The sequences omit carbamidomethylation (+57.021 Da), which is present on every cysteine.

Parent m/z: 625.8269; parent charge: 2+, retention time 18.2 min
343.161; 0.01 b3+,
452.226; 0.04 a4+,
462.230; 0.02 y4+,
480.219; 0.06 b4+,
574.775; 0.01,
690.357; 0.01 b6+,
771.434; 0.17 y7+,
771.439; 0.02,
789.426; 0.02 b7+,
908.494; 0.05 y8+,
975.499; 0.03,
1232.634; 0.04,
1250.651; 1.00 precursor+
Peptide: LNDHPLVGETR
How sure: 99%
Mass error: -1.8 ppm
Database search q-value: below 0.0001
Protein match: Acetyl ornithine aminotransferase (CCNA_03233, A0A0H3CBV1)
Taxon: Caulobacter vibrioides
Observed mass: 1249.639 Da
Residues the ladder does not order: L1-D3, P5-L6, G8-R11

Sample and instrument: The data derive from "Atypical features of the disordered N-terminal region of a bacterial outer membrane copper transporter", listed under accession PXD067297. The sample comes from Caulobacter vibrioides NA1000. Sample details: strain: NA1000; medium: PYE. The digesting enzyme was trypsin. Instrument: timsTOF Pro.